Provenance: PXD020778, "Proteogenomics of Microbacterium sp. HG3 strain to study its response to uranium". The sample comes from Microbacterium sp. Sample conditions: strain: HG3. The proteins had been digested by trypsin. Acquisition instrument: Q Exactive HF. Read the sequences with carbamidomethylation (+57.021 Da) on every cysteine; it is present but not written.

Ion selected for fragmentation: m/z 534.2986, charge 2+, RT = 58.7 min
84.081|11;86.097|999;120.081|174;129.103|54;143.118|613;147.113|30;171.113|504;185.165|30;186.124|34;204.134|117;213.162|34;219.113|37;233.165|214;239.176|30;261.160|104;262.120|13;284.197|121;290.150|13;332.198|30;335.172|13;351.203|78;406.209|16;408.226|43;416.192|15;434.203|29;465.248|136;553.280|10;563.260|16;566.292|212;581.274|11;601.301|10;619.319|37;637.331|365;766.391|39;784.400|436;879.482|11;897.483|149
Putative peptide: AVIFATGGFGK
Chance of being right: 0.99
Formula: C51H78N12O13 | Monoisotopic mass: 1066.5811 Da | Cleavages seen: 9 of 10 | Measured neutral mass: 1066.583 Da | Residues whose order the peaks leave open: A1-V2
Identified fragments:
84.081 → imm K-17
86.097 → imm L/I
120.081 → imm F
129.103 → y1-18
143.118 → a2
147.113 → y1
171.113 → b2
185.165 → VI-28 internal
186.124 → y2-18
204.134 → y2
213.162 → VI internal
219.113 → FA internal
233.165 → IF-28 internal
261.160 → IF internal
262.120 → GGF internal
284.197 → b3
332.198 → IFA internal
351.203 → y3
408.226 → y4
465.248 → y5
566.292 → y6
619.319 → y7-18
637.331 → y7
766.391 → y8-18
784.400 → y8
897.483 → y9